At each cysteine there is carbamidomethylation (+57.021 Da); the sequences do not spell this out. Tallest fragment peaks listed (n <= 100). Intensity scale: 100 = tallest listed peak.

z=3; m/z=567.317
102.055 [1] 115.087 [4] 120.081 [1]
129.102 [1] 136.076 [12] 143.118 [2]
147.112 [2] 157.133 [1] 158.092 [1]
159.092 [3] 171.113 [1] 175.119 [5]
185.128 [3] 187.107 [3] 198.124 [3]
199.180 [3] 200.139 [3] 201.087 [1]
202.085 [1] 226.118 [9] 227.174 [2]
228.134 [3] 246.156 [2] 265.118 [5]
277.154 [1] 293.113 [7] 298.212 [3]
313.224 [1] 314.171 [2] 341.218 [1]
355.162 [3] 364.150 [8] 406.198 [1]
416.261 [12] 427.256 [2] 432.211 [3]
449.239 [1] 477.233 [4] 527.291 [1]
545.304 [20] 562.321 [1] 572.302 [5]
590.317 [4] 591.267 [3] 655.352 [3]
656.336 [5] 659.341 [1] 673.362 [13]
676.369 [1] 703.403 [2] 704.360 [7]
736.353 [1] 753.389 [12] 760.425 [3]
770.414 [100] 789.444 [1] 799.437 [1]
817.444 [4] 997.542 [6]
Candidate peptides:
1. YEALLLGGLPQEGLAR (99%)
Modifications: none
Elemental formula: C77H126N20O23
Monoisotopic mass: 1698.9305 Da
Explained intensity: 87%
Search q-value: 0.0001
Observed mass: 1698.929 Da
Residues the ladder does not order: Y1-E2, G13-L14
Identified fragments: 175.119 = y(1); 246.156 = y(2); 416.261 = y(4); 545.304 = y(5); 673.362 = y(6); 770.414 = y(7); 997.542 = y(10); 293.113 = b(2); 364.150 = b(3); 477.233 = b(4); 590.317 = b(5); 703.403 = b(6); 760.425 = b(7); 817.444 = b(8); 158.092 = y(1)-NH3; 527.291 = y(5)-H2O; 655.352 = y(6)-H2O; 656.336 = y(6)-NH3; 753.389 = y(7)-NH3; 572.302 = b(5)-H2O; 799.437 = b(8)-H2O; 265.118 = a(2); 449.239 = a(4); 562.321 = a(5); 143.118 = int(LG-CO); 157.133 = int(AL-CO); 171.113 = int(LG); 185.128 = int(AL); 198.124 = int(PQ-CO); 199.180 = int(LL-CO); 201.087 = int(EA); 226.118 = int(PQ); 227.174 = int(LL); 228.134 = int(LGG); 298.212 = int(ALL); 314.171 = int(EAL); 341.218 = int(LLGG); 355.162 = int(PQE); 427.256 = int(EALL); 102.055 = immonium E; 136.076 = immonium Y

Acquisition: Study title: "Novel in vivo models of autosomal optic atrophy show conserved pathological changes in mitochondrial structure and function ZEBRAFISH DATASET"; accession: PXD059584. The sample is from Danio rerio. Sample details: material: larval heads. Enzyme used for proteolysis: trypsin. Acquisition instrument: Q Exactive. Where isotope peaks gave a fragment's charge, it was converted to its singly charged m/z.